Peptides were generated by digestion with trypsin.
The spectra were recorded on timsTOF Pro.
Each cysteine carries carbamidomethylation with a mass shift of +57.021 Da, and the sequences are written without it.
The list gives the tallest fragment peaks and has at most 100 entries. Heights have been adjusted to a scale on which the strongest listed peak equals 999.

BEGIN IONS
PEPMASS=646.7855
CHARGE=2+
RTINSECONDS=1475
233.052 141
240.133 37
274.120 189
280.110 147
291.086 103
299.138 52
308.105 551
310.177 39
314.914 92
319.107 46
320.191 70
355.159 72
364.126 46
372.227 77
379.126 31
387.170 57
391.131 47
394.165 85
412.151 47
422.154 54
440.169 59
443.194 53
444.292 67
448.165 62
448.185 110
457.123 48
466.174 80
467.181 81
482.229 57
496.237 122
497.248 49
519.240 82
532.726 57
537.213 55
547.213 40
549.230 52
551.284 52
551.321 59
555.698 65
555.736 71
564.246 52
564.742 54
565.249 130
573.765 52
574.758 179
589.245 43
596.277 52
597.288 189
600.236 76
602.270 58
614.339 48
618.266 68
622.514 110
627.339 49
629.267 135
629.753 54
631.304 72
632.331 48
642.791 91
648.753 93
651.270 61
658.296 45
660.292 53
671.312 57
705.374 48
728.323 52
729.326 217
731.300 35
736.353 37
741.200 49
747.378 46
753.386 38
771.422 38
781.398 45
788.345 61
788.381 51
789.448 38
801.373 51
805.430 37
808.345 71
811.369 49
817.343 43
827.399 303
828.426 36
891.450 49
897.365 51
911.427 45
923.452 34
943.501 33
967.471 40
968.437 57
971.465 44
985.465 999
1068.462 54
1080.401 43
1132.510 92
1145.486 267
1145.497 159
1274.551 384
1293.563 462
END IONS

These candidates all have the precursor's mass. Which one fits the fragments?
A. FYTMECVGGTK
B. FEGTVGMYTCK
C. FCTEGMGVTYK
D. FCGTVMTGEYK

D fits best. Matched b and y ions: 1 for A, 1 for B, 4 for C and 10 for D.

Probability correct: 99%
Peak assignments: a2 (280.110), b2 (308.105), y2 (310.177), int(CGT) (319.107), b4-H2O (448.165), b4 (466.174), y4 (496.237), y10-H2O++ (564.246), y10-NH3++ (564.742), b5 (565.249), y5 (597.288), y6 (728.323), y7 (827.399), y8-NH3 (911.427), y9-H2O (967.471), y9-NH3 (968.437), y9 (985.465), y10 (1145.497)